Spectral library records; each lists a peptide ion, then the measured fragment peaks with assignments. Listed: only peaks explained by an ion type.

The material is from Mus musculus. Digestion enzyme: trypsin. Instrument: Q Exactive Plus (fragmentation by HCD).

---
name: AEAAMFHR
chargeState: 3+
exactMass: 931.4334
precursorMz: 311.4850
msms:
  - [84.045, 16, "Imm-E-H2O"]
  - [102.055, 26, "Imm-E"]
  - [104.053, 28, "Imm-M"]
  - [110.071, 29, "Imm-H"]
  - [112.087, 6, "Imm-R-NH3"]
  - [120.081, 100, "Imm-F"]
  - [158.092, 5, "y1-NH3"]
  - [173.092, 27, "a2"]
  - [175.119, 62, "y1"]
  - [201.086, 9, "b2"]
  - [230.127, 4, "y3 2+"]
  - [295.151, 5, "y2-NH3"]
  - [295.647, 7, "y4 2+"]
  - [331.167, 5, "y5 2+"]
  - [459.246, 33, "y3"]
  - [590.285, 18, "y4"]
  - [661.322, 8, "y5"]
Estimated confidence: 98%

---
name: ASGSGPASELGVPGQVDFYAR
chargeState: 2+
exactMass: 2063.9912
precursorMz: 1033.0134
msms:
  - [155.080, 3, "int(GP)"]
  - [169.096, 2, "int(PA)"]
  - [169.132, 2, "int(VP-CO)"]
  - [175.119, 15, "y1"]
  - [197.127, 4, "int(VP)"]
  - [200.138, 2, "int(QV-CO)"]
  - [226.117, 2, "int(GPA)"]
  - [228.133, 3, "int(QV)"]
  - [313.148, 4, "int(SGPA)"]
  - [439.193, 2, "b6-H2O"]
  - [510.230, 4, "b7-H2O"]
  - [556.285, 12, "y4"]
  - [597.263, 3, "b8-H2O"]
  - [726.306, 4, "b9-H2O"]
  - [770.380, 3, "y6"]
  - [839.384, 3, "b10-H2O"]
  - [896.412, 2, "b11-H2O"]
  - [914.427, 3, "b11"]
  - [955.458, 4, "y8"]
  - [995.473, 6, "b12-H2O"]
  - [1013.481, 4, "b12"]
  - [1035.484, 5, "y9-NH3"]
  - [1052.514, 100, "y9"]
  - [1208.604, 32, "y11"]
  - [1321.684, 18, "y12"]
  - [1450.725, 11, "y13"]
  - [1537.756, 11, "y14"]
  - [1608.796, 2, "y15"]
Estimated confidence: 90%

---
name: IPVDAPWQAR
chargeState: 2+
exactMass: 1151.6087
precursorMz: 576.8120
msms:
  - [84.045, 11, "Imm-Q-NH3"]
  - [86.097, 100, "Imm-L/I"]
  - [88.039, 9, "Imm-D"]
  - [101.071, 15, "Imm-Q"]
  - [175.120, 11, "y1"]
  - [183.148, 21, "a2"]
  - [211.143, 19, "b2"]
  - [312.154, 13, "int(PVD)"]
  - [383.190, 7, "int(PVDA)"]
  - [520.267, 10, "y9 2+"]
  - [657.344, 29, "y5"]
  - [728.381, 27, "y6"]
  - [843.406, 30, "y7"]
  - [942.476, 14, "y8"]
Estimated confidence: 99%